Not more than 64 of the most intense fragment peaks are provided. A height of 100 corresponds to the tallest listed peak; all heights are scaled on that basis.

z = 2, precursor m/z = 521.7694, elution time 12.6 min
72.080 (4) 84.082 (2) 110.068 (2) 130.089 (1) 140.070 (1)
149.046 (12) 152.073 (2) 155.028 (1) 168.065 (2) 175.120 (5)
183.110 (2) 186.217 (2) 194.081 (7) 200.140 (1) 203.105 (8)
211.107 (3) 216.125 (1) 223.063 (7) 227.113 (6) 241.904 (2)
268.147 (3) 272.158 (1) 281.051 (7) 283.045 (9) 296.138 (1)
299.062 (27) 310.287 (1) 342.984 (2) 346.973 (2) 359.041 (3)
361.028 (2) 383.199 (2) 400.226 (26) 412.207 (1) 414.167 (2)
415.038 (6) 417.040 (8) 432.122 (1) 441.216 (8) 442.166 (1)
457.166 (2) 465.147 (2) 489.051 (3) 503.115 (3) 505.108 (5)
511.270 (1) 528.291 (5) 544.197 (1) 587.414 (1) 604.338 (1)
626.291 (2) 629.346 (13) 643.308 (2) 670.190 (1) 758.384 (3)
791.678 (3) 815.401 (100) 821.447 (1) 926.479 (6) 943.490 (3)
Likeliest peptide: VQGETQPQR
Confidence: 0.99
Monoisotopic mass: 1041.5203 Da; Mass error: +3.8 ppm; Intensity explained: 48%; Bonds covered: 6 of 8; From protein: Mediator of DNA damage checkpoint protein 1 (MDC1, Q14676); Location: 153-161; Protein's organism: Homo sapiens; Neutral mass: 1041.524 Da
Interpreted peaks:
* 72.080 = Imm-V
* 175.120 = y1
* 200.140 = a2
* 211.107 = b2-NH3
* 383.199 = y3-NH3
* 400.226 = y3
* 511.270 = y4-NH3
* 528.291 = y4
* 629.346 = y5
* 643.308 = b6
* 758.384 = y6
* 815.401 = y7

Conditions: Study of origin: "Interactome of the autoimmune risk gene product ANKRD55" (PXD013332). The sample is from Homo sapiens. The sample: strain: HEK293; material: cells; genotype: overexpression of FLAG-ANKRD55 isoform 001; extract: total protein extract, FLAG immunoprecipitate; method: nanoLC-MS/MS, LTQ Orbitrap XL, DDA CID. The protease used was trypsin. The method of fragmentation was CID.